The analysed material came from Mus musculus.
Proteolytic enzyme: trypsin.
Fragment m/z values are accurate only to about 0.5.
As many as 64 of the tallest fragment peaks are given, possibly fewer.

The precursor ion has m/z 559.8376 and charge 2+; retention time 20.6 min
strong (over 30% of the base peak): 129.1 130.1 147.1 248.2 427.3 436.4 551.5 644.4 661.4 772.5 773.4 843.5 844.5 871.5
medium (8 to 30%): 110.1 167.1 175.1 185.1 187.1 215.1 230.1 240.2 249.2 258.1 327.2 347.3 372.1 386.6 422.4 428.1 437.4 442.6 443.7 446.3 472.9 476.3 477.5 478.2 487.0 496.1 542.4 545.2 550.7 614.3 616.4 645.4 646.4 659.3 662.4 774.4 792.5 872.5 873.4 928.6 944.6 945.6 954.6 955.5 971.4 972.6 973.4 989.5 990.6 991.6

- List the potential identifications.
  IGRPGYKVTK
Reliability: 98%

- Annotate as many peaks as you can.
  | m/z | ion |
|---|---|
| 147.1 | y1 |
| 248.2 | y2 |
| 347.3 | y3 |
| 792.5 | y7 |
| 327.2 | b3 |
| 644.4 | b6 |
| 772.5 | b7 |
| 871.5 | b8 |
| 436.4 | b8^2 |
| 972.6 | b9 |
| 129.1 | y1-H2O |
| 230.1 | y2-H2O |
| 954.6 | b9-H2O |
| 616.4 | a6 |
| 944.6 | a9 |
| 645.4 | b6 iso1 |
| 773.4 | b7 iso1 |
| 872.5 | b8 iso1 |
| 973.4 | b9 iso1 |

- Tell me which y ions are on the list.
  y1, y2, y3 and y7.

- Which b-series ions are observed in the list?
  b3, b6, b7, b8 and b9.

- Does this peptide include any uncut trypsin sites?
  1; cleavage was missed after K7.